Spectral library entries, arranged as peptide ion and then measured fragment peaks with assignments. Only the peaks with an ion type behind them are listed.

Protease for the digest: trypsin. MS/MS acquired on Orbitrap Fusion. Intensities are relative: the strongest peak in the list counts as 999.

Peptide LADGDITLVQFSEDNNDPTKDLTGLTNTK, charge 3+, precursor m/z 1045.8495
157.133 121 a2
185.128 132 b2
215.138 63 internal IT
288.082 111 internal DGD
300.155 106 b3
359.119 136 internal EDN
401.167 69 internal DGDI
444.210 60 a5
454.193 120 b5-H2O
463.251 144 y4
472.204 340 b5
557.293 113 a6
585.289 146 b6
633.357 155 y6
644.860 79 y12^2
645.363 86 y12^2 M+1
668.327 190 b7-H2O
686.335 159 b7
734.399 109 y7
781.407 110 b8-H2O
799.419 98 b8
816.414 85 y15^2
847.485 75 y8
898.485 70 b9
962.510 84 y9
981.964 194 y18^2
982.468 326 y18^2 M+1
1055.503 267 y19^2
1056.002 510 y19^2 M+1
1110.532 119 y20-H2O^2
1111.021 374 y20-NH3^2
1111.520 575 y20-NH3^2 M+1
1119.530 274 y20^2
1120.031 580 y20^2 M+1
1160.558 83 y21-NH3^2
1169.065 474 y21^2
1169.565 999 y21^2 M+1
1225.607 203 y22^2
1226.107 572 y22^2 M+1
1267.619 111 y23-NH3^2
1276.128 377 y23^2
1288.707 263 y12
1332.667 89 y24^2
1333.174 231 y24^2 M+1
Conf.: secure

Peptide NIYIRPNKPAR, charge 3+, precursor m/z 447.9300
136.075 33 imm(Y)
172.108 12 y3^2
175.119 44 y1
200.139 278 a2
228.134 33 b2
343.208 41 y3
372.220 11 y9^3
419.753 39 y7^2
433.256 17 internal YIR
442.255 11 p-NH3^3
467.783 15 y8-NH3^2
476.296 194 y8^2
548.819 11 b9^2
549.314 68 y9-NH3^2
557.827 999 y9^2
614.369 46 y10^2
682.397 50 y6
Conf.: secure

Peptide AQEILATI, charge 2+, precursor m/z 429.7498
101.071 45 imm(Q)
132.102 999 y1
145.097 86 internal AT-CO
155.081 47 internal AT-H2O
173.092 211 internal AT
183.076 323 b2-NH3
185.128 69 internal LA
200.103 632 b2
215.139 322 y2-H2O
227.175 47 internal IL
233.149 755 y2
243.134 210 internal EI
258.108 154 internal QE
286.176 494 y3-H2O
298.213 44 internal ILA
304.186 40 y3
312.119 74 b3-NH3
329.145 531 b3
338.207 113 internal EIL-H2O
353.181 44 internal QEI-H2O
356.218 124 internal EIL
371.192 145 internal QEI
399.260 238 y4-H2O
414.235 72 a4
425.203 90 b4-NH3
427.255 77 internal EILA
442.229 359 b4
512.344 55 y5-H2O
527.318 72 a5
538.288 87 b5-NH3
555.313 152 b5
626.349 82 b6
641.385 100 y6-H2O
Conf.: secure

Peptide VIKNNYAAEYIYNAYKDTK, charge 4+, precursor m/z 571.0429
185.165 564 a2
213.160 221 b2
248.160 723 y2
363.188 132 y3
364.151 279 internal AEY
366.705 135 b6^2
491.282 125 y4
501.748 206 y8^2
558.291 214 y9^2
569.341 238 b5
639.822 601 y10^2
654.346 202 y5
695.340 172 y11-H2O^2
704.348 360 y11^2
725.381 244 y6
732.402 215 b6
739.861 727 y12^2
775.383 444 y13^2
803.438 136 b7
839.425 527 y7
985.466 177 y8-NH3
1002.486 999 y8
1115.570 265 y9
1278.634 114 y10
Conf.: secure